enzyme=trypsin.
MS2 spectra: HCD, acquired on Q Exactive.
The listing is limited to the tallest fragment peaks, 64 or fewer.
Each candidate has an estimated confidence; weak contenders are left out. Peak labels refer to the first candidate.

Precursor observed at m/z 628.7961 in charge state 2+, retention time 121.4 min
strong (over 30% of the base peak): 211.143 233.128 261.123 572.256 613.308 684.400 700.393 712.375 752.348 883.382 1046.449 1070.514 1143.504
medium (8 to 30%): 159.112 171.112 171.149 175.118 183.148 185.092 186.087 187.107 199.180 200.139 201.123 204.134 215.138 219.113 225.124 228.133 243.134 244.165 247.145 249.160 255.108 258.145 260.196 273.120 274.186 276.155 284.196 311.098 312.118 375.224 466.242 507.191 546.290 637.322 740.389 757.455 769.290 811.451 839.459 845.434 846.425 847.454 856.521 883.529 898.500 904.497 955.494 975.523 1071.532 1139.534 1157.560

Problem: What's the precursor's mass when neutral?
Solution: (m/z − 1.00728) × 2 = 1255.578 Da.

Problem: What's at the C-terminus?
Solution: Lysine [K].

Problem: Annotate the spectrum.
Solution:
- y2 +EK, 276.155
- y3 +V, 375.224
- y5 +FD, 637.322
- y6 +D, 752.348
- y7 +M, 883.382
- y8 +Y, 1046.449
- y9 +P, 1143.504
- y9 2+, 572.256
- b2 +LP, 211.143
- y2-H2O, 258.145
- a2, 183.148
- internal-PYMD, 507.191
- internal-PYMDFD, 769.290

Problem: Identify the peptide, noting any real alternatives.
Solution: LPYMDFDVEK (secure)

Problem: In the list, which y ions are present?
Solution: y2, y3, y5, y6, y7, y8 and y9.

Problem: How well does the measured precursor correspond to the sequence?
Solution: That is an error of -1.5 ppm, since the calculated m/z is 628.7970.